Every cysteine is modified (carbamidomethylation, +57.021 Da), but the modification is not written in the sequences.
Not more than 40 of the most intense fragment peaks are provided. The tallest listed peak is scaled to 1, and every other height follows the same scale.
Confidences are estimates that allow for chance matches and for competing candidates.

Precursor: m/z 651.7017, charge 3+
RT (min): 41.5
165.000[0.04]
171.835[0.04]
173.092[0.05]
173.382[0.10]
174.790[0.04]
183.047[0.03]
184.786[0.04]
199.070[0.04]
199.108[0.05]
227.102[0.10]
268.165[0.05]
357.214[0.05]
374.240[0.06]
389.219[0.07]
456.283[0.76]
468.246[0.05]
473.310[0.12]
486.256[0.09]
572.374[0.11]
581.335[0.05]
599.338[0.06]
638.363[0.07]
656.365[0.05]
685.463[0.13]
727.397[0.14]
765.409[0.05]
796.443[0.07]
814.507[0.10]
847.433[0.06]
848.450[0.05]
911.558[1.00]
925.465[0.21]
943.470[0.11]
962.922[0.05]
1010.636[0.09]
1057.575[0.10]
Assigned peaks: y3 +LNK = 374.240, y4 +V = 473.310, y5 +V = 572.374, y6 +L = 685.463, y7 +E = 814.507, y8 +P = 911.558, y8++ = 456.283, y9 +V = 1010.636, b2 +AT = 173.092, b4 +LA = 357.214, b5 +E = 486.256, b6 +I = 599.338, b7 +G = 656.365, b8 +A = 727.397, b10 +SE = 943.470, b3-H2O = 268.165, b5-H2O = 468.246, b6-H2O = 581.335, b10-H2O = 925.465, internal PE-CO = 199.108, internal PE = 227.102
Top hit: ATLAEIGASEVPELVVLNK
Confidence: 0.99
Mods: none
Elemental formula: C87H149N21O29
Error: +0.1 ppm
Matched intensity: 80%
Backbone bonds with an ion: 13 of 18
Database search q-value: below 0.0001
Protein: GTPase HflX (hflX, A0A0D8FWB6)
Position in protein: 304-322
Taxon: Ferrimicrobium acidiphilum
Measured neutral mass: 1952.083 Da
Order taken from the database: A1-T2, L3-A4, S9-E10, L17-K19

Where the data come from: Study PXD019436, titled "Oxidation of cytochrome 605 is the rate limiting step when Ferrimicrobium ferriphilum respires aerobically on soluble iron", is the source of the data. Species sampled: Ferrimicrobium acidiphilum DSM 19497. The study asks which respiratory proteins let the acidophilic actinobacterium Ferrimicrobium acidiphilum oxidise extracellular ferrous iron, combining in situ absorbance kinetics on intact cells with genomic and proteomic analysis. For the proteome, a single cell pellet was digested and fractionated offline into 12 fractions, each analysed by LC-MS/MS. Sample conditions: strain: DSM 19497; material: cells. Protease: trypsin. The spectra come from Orbitrap Fusion, and fragmentation was by HCD.